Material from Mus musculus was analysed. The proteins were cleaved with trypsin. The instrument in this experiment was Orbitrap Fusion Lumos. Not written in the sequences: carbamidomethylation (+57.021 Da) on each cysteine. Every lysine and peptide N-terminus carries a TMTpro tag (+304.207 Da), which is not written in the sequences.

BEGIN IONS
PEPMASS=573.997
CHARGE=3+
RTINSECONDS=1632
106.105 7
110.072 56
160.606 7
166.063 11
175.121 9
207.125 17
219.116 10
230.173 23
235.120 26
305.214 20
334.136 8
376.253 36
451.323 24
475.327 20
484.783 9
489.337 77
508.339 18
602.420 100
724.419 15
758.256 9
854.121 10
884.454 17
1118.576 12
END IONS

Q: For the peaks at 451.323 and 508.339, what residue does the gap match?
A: The gap amounts to 57.016; the matching residue is glycine (G) at residue mass 57.021.

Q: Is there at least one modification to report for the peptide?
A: No modifications to list.

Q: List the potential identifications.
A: ALIPHCSEGK [confident]

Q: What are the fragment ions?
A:
110.072: Imm-H
207.125: PH-CO internal
235.120: PH internal
305.214: tag ion
376.253: b1
451.323: y1
489.337: b2
508.339: y2
602.420: b3
724.419: y4
884.454: y5
1118.576: y7

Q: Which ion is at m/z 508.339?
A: The identity of the m/z 508.339 peak is y2: the last 2 residues (GK), charge 1+.

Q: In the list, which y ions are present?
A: y1, y2, y4, y5 and y7.

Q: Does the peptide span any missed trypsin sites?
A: No missed cleavages.

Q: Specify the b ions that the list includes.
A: b1, b2 and b3.